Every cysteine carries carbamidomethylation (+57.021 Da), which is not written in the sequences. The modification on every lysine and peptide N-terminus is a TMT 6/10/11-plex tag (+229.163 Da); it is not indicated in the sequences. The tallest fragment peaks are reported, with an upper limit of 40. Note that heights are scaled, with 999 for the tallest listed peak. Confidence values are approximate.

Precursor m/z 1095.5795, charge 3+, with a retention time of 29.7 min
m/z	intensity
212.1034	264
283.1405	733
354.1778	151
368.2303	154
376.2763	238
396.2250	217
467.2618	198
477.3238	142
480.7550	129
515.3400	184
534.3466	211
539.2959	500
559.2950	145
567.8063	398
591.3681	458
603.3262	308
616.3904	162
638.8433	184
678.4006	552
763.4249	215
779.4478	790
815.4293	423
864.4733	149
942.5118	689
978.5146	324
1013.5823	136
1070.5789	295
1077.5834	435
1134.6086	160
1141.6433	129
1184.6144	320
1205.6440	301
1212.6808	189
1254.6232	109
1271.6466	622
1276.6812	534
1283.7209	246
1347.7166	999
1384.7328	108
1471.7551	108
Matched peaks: 376.28 (y1), 477.32 (y2), 534.35 (y3), 591.37 (y4), 678.40 (y5), 779.45 (y6), 942.51 (y7), 1070.58 (y8), 1184.61 (y9), 1271.65 (y10), 1384.73 (y11), 1471.76 (y12), 515.34 (b3), 616.39 (b4), 763.42 (b5), 864.47 (b6), 978.51 (b7), 1077.58 (b8), 1134.61 (b9), 1205.64 (b10), 1276.68 (b11), 1347.72 (b12), 1254.62 (y10-NH3), 1013.58 (b8-CH4SO), 1141.64 (b10-CH4SO), 1212.68 (b11-CH4SO), 1283.72 (b12-CH4SO), 212.10 (internal PN), 283.14 (internal APN), 354.18 (internal AAPN), 396.23 (internal PNAI), 467.26 (internal PNAIA)
Best candidate: TALTM[+15.9949]TNVGAAAPNAIASLSNQYTSGGTK [99%]
Modifications: oxidation on M5
Chemical formula: C134[13C]8H236N36[15N]2O48S
Precursor mass error: +1.3 ppm
Bond coverage: 22 of 28
Measured neutral mass: 3283.717 Da

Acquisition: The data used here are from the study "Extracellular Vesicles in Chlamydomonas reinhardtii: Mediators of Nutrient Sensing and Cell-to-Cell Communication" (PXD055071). Sample source (organism): Chlamydomonas reinhardtii. Recorded for this sample: material: extracellular vesicles from culture medium. Proteins were proteolysed with trypsin. Instrument = Orbitrap Fusion; fragmentation = HCD.